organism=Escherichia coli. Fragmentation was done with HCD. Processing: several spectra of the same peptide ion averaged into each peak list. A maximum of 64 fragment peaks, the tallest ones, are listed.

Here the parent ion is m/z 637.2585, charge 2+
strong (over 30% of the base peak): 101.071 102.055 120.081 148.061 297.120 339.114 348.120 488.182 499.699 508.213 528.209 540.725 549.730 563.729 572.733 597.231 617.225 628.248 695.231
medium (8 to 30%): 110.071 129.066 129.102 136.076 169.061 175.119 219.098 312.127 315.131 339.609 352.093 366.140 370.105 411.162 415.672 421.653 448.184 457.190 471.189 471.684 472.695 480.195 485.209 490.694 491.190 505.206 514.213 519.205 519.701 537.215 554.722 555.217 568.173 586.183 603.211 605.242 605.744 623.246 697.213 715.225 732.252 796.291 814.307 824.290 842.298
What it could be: {"EGQNLDFVGGAE and a potassium ion in place of a proton (+37.956 Da), position not fixed by the fragments": "99%"}
Protein match: Large ribosomal subunit protein uL23 (rplW, P0ADZ0); Protein positions: 89-100
Fragment assignments: {"Q immonium": 101.071, "a1": 102.055, "F immonium": 120.081, "y1": 148.061, "b2-H2O": 169.061, "y2": 219.098, "b3-H2O": 297.120, "b3": 315.131, "b4-H2O": 411.162, "precursor-H2O++": 628.248, "b6": 695.231, "y7": 732.252, "a7": 814.307, "b7-H2O": 824.290, "b7": 842.298}